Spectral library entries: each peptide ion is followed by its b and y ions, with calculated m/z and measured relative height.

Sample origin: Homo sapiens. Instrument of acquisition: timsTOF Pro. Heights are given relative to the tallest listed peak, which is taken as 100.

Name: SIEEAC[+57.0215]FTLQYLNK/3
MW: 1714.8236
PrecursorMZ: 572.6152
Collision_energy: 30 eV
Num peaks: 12
261.156 55 y2
330.166 44 b3
374.240 29 y3
459.209 39 b4
530.246 41 b5
537.303 100 y4
665.362 19 y5
690.276 19 b6
778.446 51 y6
879.493 63 y7
1026.562 33 y8
1257.630 40 y10

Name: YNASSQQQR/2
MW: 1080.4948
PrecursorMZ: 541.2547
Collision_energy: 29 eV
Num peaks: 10
278.114 30 b2
303.178 17 y2
349.151 9 b3
431.236 21 y3
523.215 10 b5
559.295 11 y4
646.327 51 y5
733.359 100 y6
804.396 83 y7
918.439 26 y8

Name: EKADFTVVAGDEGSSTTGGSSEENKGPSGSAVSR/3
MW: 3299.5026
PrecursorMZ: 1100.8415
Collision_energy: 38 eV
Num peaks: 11
361.219 64 y3
444.209 58 b4
591.277 91 b5
692.325 59 b6
791.393 41 b7
817.416 62 y9
1019.967 74 y22 2+
1059.554 82 y11
1188.597 35 y12
1206.031 100 y26 2+
1429.158 50 y30 2+

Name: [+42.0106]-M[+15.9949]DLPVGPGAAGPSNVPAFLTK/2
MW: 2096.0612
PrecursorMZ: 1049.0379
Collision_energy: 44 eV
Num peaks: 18
305.080 71 b2
361.245 87 y3
418.164 100 b3
508.313 42 y4
515.217 45 b4
614.285 53 b5
671.307 30 b6
676.403 52 y6
775.471 22 y7
889.514 40 y8
896.418 19 b9
1073.599 34 y10
1130.620 16 y11
1201.658 32 y12
1329.716 8 y14
1421.673 53 b15
1426.769 36 y15
1483.790 39 y16

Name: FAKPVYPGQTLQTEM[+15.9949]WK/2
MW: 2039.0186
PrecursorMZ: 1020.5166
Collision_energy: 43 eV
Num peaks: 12
347.208 69 b3
444.261 28 b4
543.329 100 b5
609.270 41 y4
706.392 40 b6
838.376 94 y6
860.466 27 b8
951.460 15 y7
988.525 14 b9
1180.567 34 y9
1237.588 60 y10
1334.641 51 y11

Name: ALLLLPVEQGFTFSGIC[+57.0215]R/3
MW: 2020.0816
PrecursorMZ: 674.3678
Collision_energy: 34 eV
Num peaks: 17
298.213 100 b3
335.150 36 y2
370.181 45 y6 2+
411.297 69 b4
448.234 18 y3
505.255 31 y4
524.381 54 b5
592.287 47 y5
621.433 16 b6
739.356 30 y6
749.361 36 y13 2+
805.903 55 y14 2+
840.403 36 y7
987.472 52 y8
1044.493 16 y9
1172.552 13 y10
1301.594 23 y11

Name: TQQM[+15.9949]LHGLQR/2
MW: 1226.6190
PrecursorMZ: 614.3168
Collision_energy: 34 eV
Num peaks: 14
230.114 100 b2
303.178 52 y2
358.172 50 b3
416.262 24 y3
473.283 93 y4
505.208 45 b4
610.342 79 y5
618.292 49 b5
723.426 9 y6
755.350 28 b6
812.372 44 b7
870.461 48 y7
925.456 10 b8
998.520 25 y8

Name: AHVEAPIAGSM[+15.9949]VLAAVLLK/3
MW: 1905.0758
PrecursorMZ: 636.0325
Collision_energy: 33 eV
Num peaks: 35
209.103 13 b2
219.111 9 b4 2+
260.197 15 y2
303.156 16 b6 2+
308.172 21 b3
359.698 13 b7 2+
373.281 29 y3
395.216 39 b8 2+
423.727 11 b9 2+
437.214 31 b4
467.243 28 b10 2+
472.349 9 y4
487.309 8 y9 2+
508.251 74 b5
530.825 20 y10 2+
540.761 12 b11 2+
543.386 13 y5
590.295 11 b12 2+
605.304 9 b6
614.424 83 y6
646.837 12 b13 2+
682.356 12 b14 2+
717.874 14 b15 2+
718.388 19 b7
727.508 100 y7
789.425 15 b8
823.950 7 b17 2+
826.576 25 y8
846.447 25 b9
933.479 12 b10
973.611 15 y9
1060.643 14 y10
1080.514 5 b11
1117.665 4 y11
1188.702 2 y12

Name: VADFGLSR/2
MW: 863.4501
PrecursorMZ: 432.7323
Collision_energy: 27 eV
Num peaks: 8
286.140 18 b3
375.235 21 y3
432.257 61 y4
433.208 3 b4
579.325 58 y5
603.314 21 b6
694.352 100 y6
765.389 44 y7

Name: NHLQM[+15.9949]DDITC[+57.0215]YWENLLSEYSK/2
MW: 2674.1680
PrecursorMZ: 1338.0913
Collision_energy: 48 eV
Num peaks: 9
526.251 36 y4
613.283 100 y5
640.287 72 b5
726.367 75 y6
839.451 17 y7
870.341 29 b7
953.494 57 y8
983.425 17 b8
1407.567 46 b11

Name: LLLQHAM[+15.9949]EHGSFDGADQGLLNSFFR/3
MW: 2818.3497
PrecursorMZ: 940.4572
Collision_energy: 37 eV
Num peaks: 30
227.175 62 b2
468.318 56 b4
469.256 67 y3
605.377 64 b5
670.331 92 y5
676.414 20 b6
690.840 59 b12 2+
783.415 11 y6
812.383 28 b15 2+
837.400 84 y15 2+
865.910 72 y16 2+
869.896 76 b16 2+
933.926 31 b17 2+
934.440 56 y17 2+
953.520 59 y8
962.436 28 b18 2+
1018.978 100 b19 2+
1072.479 68 y19 2+
1075.520 34 b20 2+
1081.579 32 y9
1107.997 55 y20 2+
1132.542 70 b21 2+
1146.572 43 b10
1176.527 41 y21 2+
1196.606 59 y10
1233.604 46 b11
1240.556 47 y22 2+
1297.098 54 y23 2+
1439.691 28 y13
1673.792 13 y15